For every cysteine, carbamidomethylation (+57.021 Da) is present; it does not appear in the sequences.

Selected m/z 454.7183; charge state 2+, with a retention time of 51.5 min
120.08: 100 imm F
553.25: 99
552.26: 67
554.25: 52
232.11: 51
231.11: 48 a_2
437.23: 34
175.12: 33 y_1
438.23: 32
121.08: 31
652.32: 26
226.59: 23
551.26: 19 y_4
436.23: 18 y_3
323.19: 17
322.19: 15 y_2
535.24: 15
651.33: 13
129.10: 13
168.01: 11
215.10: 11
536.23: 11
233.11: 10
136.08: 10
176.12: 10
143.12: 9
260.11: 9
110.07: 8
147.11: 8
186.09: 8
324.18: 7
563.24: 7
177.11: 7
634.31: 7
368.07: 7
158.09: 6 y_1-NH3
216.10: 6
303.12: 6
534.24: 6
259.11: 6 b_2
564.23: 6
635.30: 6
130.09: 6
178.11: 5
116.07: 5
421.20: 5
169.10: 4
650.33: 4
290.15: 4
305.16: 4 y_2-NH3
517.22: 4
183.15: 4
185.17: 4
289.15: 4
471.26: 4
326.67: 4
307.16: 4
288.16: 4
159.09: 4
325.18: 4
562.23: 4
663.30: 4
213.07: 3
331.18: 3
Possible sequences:
1. (-17.03)-QFVDNFR - very high
Mods: cyclisation to pyroglutamate on the N-terminus | Molecular formula: C42H57N11O12 | Theoretical neutral mass: 907.4188 Da | Precursor error: +3.6 ppm | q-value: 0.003 | Observed mass: 907.422 Da | Order not shown by the fragments: Q1-F2

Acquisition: Sample origin: Arabidopsis thaliana. The sample: strain: Col-0; genotype: wild type; treatment: 15N metabolic labelling. Proteins were proteolysed with trypsin. Instrument: Orbitrap Exploris 240; fragmentation: HCD.